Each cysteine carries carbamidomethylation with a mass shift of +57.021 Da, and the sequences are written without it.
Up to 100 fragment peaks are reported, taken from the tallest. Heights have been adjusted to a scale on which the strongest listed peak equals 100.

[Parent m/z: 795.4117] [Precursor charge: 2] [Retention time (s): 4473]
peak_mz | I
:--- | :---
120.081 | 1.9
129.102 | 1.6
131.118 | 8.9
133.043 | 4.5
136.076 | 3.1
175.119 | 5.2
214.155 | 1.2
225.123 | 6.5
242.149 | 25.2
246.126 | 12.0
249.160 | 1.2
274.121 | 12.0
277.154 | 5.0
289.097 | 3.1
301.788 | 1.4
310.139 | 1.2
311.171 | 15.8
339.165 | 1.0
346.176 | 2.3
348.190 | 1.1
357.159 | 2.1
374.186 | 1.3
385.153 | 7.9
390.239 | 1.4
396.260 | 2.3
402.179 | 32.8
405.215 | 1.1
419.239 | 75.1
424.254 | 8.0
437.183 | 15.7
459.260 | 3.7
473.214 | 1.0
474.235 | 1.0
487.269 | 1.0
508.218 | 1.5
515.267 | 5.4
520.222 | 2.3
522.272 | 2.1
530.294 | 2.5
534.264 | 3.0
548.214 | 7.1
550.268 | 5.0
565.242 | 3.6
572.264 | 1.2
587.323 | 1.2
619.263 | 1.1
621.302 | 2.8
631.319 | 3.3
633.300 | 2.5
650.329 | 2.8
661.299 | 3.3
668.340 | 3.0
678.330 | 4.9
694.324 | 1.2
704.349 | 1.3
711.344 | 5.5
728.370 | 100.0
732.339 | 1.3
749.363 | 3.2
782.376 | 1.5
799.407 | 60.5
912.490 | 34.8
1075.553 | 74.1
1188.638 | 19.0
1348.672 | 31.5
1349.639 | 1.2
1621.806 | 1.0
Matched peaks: imm. F 120.081; imm. C(cam) 133.043; imm. Y 136.076; y1 175.119; a2 214.155; b2-NH3 225.123; b2 242.149; int CI-CO 246.126; int IY-CO 249.160; int CI 274.121; int IY 277.154; int QC 289.097; int PPD 310.139; int YIA 348.190; a3 374.186; b3-NH3 385.153; int IYI 390.239; b3 402.179; y3 419.239; int CIY 437.183; a4 487.269; b4 515.267; y4 534.264; int CIYI 550.268; int QCIY 565.242; y5 631.319; a5 650.329; b5-NH3 661.299; b5 678.330; y6-NH3 711.344; y6 728.370; y7-NH3 782.376; y7 799.407; y8 912.490; y9 1075.553; y10 1188.638; y11 1348.672
Proposed sequence: LQCIYIAPPDPFR (almost certain)
Error: +1.0 ppm | Intensity explained: 87% | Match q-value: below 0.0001 | Source protein: FAD synthase (SMACR_04888, A0A8S8ZGE1) | Taxon: Sordaria macrospora | Measured neutral mass: 1588.809 Da

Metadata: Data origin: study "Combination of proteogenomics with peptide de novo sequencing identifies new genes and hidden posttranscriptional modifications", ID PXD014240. Sample source (organism): Sordaria macrospora. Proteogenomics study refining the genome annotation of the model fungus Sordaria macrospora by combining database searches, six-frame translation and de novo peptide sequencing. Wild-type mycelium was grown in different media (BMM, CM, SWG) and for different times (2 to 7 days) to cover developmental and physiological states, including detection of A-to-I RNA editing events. Sample conditions: strain: R19027 (wild type); genotype: wild type; genome: PRJNA391581; material: mycelium; time: 7 days; medium: BMM liquid medium; method: trypsin digestion, pH 8. Proteins were proteolysed with trypsin.